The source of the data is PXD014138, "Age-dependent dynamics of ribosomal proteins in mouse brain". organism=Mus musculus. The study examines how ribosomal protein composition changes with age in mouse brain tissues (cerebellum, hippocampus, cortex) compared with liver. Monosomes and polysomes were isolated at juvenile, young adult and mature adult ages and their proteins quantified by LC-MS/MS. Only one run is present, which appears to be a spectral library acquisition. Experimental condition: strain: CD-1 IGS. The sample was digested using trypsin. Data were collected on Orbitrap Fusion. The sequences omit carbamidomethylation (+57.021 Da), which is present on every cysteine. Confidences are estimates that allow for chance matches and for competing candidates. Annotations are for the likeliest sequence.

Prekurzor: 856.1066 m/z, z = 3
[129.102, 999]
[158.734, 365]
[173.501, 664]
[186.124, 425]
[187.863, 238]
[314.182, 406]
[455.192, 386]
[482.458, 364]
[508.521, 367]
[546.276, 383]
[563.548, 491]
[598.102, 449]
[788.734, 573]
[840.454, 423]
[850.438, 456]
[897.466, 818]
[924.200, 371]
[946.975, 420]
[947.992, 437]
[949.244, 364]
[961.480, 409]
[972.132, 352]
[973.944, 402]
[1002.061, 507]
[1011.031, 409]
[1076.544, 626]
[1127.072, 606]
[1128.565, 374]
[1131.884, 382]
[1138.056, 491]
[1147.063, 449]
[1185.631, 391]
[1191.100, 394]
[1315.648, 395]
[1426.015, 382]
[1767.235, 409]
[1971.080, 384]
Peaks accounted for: 129.10 is y1-H2O; 897.47 is y15^2; 1076.54 is y18^2; 1127.07 is y19^2; 1138.06 is b20-NH3^2; 850.44 is parent-NH3^3; 186.12 is b2; 961.48 is b17^2; 1011.03 is y17^2; 314.18 is b3; 1191.10 is y20^2; 1185.63 is y10; 546.28 is b5
Candidate sequences:
1) GKQTMQVDEHARPQTTLEQLQK, 90%
PTMs: none
Calculated mass: 2565.2969 Da
Precursor error: +0.4 ppm
Cleavages seen: 7 of 21
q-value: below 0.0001
Protein's organism: Mus musculus
Precursor neutral mass: 2565.298 Da